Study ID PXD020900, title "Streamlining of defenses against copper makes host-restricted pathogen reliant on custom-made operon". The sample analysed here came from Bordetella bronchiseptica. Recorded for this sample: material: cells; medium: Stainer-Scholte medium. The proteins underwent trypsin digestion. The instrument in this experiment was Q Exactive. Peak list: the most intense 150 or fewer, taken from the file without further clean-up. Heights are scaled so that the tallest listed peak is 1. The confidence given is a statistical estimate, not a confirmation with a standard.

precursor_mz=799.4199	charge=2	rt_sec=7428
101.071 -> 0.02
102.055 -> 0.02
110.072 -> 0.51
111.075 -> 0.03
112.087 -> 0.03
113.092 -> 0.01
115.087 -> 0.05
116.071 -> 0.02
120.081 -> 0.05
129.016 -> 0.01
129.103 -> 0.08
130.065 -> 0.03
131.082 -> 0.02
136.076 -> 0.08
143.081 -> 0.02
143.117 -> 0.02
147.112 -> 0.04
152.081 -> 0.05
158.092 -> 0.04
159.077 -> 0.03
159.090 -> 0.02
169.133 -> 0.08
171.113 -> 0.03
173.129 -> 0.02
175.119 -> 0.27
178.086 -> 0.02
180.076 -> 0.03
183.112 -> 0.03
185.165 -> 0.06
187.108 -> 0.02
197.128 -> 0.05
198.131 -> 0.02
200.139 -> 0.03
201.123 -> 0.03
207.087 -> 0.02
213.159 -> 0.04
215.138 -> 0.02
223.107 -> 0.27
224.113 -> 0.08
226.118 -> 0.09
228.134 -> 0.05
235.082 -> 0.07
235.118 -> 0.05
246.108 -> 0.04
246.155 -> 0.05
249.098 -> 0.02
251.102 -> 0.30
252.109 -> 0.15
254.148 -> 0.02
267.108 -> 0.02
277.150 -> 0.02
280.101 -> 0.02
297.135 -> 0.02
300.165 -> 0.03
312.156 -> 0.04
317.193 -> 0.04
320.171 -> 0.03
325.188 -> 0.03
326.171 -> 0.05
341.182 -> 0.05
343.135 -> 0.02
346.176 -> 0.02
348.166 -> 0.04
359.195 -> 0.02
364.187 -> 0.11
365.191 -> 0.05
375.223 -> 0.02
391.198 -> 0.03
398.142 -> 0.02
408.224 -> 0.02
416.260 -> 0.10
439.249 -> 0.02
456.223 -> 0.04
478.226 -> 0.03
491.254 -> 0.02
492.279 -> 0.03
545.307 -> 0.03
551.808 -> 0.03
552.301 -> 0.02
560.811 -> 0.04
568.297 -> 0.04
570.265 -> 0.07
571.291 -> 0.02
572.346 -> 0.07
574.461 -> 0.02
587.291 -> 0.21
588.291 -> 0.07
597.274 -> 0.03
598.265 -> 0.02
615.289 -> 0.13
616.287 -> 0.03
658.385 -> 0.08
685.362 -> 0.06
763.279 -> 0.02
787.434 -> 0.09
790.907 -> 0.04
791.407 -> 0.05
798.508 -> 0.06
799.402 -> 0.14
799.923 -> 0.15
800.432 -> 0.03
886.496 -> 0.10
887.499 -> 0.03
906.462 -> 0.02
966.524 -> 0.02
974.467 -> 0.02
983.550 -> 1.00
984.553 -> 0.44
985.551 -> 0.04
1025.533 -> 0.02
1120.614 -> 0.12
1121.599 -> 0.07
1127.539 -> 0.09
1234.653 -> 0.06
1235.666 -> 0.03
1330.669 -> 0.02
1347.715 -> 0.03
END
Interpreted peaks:
- 983.55: y9
- 110.07: imm H
- 984.55: y9 iso1
- 251.10: b2
- 175.12: y1
- 223.11: a2
- 587.29: a5
- 252.11: internal-NH
- 615.29: b5
- 1120.61: y10
- 364.19: b3
- 886.50: y8
- 416.26: y4
- 787.43: y7
- 224.11: internal-NH-CO
- 136.08: imm Y
- 169.13: internal-PV-CO
- 658.39: y6
- 588.29: a5 iso1
- 1234.65: y11
- 326.17: internal-PVE
- 235.12: internal-HP
- 365.19: internal-LNH
- 197.13: internal-PV
- 791.41: parent-NH3^2 iso1
- 228.13: internal-LN
- 246.16: y2
- 115.09: internal-AA-CO
- 560.81: y10^2
- 790.91: parent-NH3^2
- 158.09: y1-NH3
- 985.55: y9 iso2
- 568.30: internal-PVEIE
- 317.19: y3
- 551.81: y10-H2O^2
- 545.31: y5
- 492.28: y9^2
- 616.29: b5 iso1
- 112.09: imm R-NH3
- 300.17: y3-NH3
- 1235.67: y11 iso1
- 887.50: y8 iso1
- 200.14: internal-LN-CO
- 478.23: b4
- 597.27: b5-H2O
- 111.08: imm H iso1
- 171.11: internal-VA
- 391.20: internal-YLN
- 598.27: b5-NH3
- 346.18: b3-H2O
- 966.52: y9-NH3
- 552.30: y10-NH3^2
- 143.12: internal-VA-CO
- 102.06: imm E
- 198.13: internal-PV iso1
- 143.08: internal-AA
Possible sequences:
  SYLNHPVEIEVAAR, probability 99%
PTMs: none | Calculated mass: 1596.8260 Da | Intensity explained: 71% | Cleavages seen: 12 of 13 | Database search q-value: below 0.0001 | Protein: DEAD/DEAH box helicase (L490_3800, A0ABR4RAI9) | Protein positions: 218-231 | Organism: Bordetella bronchiseptica | Neutral mass: 1596.825 Da | Residues the ladder does not order: S1-Y2